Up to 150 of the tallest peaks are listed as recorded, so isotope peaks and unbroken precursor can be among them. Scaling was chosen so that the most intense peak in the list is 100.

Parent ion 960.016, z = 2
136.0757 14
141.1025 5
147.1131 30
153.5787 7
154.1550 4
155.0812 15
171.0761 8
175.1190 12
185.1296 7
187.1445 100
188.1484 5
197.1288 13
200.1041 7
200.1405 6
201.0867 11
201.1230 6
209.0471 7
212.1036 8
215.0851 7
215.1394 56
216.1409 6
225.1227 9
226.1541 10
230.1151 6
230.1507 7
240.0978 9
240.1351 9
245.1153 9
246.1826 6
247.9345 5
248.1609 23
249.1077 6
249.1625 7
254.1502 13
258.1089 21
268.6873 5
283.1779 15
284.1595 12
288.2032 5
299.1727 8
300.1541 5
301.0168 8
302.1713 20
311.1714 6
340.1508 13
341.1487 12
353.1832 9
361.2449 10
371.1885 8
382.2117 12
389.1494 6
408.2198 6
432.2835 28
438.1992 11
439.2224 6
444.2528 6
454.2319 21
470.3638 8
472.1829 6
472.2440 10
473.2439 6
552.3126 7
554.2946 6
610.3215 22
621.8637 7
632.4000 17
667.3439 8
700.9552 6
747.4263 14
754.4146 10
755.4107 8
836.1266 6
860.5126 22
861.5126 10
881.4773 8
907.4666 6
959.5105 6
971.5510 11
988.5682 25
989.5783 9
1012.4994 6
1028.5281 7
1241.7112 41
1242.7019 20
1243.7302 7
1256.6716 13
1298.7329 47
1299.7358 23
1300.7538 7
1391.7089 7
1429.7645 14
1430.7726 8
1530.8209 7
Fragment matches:
y1+ +K	147.11
y2+ +T	248.16
y3+ +L	361.24
y4+ +A	432.28
y6+ +TV	632.40
y7+ +D	747.43
y8+ +L	860.51
y9+ +Q	988.57
y12+ +PGV	1241.71
y13+ +G	1298.73
y14+ +M	1429.76
y15+ +T	1530.82
b2+ +TI	215.14
b3+ +S	302.17
y2-H2O+	230.15
y9-NH3+	971.55
b2-H2O+	197.13
b3-H2O+	284.16
b5-H2O+	472.24
a2+	187.14
internal GP	155.08
internal AL	185.13
internal IS	201.12
internal GPG	212.10
internal PGV	254.15
internal GPGV	311.17
internal PGVQ	382.21
internal PGVQLD	610.32
a2+ isotope	188.15
b2+ isotope	216.14
y2+ isotope	249.16
b5-H2O+ isotope	473.24
y8+ isotope	861.51
y9+ isotope	989.58
y13+ isotope	1299.74
y14+ isotope	1430.77
Best candidate: TISSTMGPGVQLDTVALTK
Confidence: secure, 99%
Modifications: none
Monoisotopic mass: 1918.0081 Da
Explained intensity: 58%
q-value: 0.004
From protein: Large ribosomal subunit protein uL1 (rplA, A0A0K2G9K8)
Location: 209-227
Organism: Nitrospira moscoviensis
Measured neutral mass: 1918.017 Da
Specificity: one end was not made by the enzyme
Order not fixed by the main ion series: T1-I2, P8-V10, T14-V15

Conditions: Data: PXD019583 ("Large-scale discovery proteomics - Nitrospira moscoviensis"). The sample analysed here came from Nitrospira moscoviensis. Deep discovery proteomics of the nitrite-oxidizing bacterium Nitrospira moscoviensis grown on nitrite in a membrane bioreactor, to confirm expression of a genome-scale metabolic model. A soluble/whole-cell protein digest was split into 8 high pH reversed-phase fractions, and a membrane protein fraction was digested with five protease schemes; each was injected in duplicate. Sample conditions: strain: M-1; genome: NZ_CP011801.1; material: cells; medium: NOB mineral salts medium with nitrite; setting: membrane bioreactor, steady state; extract: membrane protein fraction (DDM solubilised). enzyme=trypsin. Which instrument? Q Exactive.